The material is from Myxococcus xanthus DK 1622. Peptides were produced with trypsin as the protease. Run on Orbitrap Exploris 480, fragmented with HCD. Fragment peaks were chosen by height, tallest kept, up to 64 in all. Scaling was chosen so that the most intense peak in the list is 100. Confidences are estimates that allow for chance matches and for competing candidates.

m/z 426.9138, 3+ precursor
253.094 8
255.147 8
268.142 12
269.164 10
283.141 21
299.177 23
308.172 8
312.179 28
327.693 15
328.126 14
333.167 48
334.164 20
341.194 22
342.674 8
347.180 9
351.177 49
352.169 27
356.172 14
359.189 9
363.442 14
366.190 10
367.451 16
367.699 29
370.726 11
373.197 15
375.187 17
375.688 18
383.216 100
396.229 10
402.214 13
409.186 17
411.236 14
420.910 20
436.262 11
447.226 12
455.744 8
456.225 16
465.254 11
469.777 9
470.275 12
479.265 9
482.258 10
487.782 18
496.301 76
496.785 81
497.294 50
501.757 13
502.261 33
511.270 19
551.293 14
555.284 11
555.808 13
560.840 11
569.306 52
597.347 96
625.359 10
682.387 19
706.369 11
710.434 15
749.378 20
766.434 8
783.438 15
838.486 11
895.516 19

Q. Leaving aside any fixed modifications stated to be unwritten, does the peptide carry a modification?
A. Modifications to report: none.

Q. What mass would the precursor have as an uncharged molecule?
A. Evaluating 3 × (m/z − 1.00728) gives 1277.720 Da.

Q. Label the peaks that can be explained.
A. y2 = 312.179; y3 = 383.216; y4 = 496.301; y5 = 597.347; y5^2+ = 299.177; y6 = 710.434; y8 = 838.486; y9 = 895.516; y10^2+ = 496.785; y11^2+ = 560.840; b7 = 569.306; b8 = 682.387; b9 = 783.438; y3-NH3 = 366.190; y8-NH3^2+ = 411.236; y10-H2O^2+ = 487.782; b3-H2O = 269.164; b7-H2O = 551.293; precursor-H2O^3+ = 420.910; int(PGGA) = 283.141

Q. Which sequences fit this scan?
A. GTKPGGALTLAHR (prob. 0.99)

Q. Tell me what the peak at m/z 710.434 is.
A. m/z 710.434, ion y6, the last 6 residues (LTLAHR), charge 1+.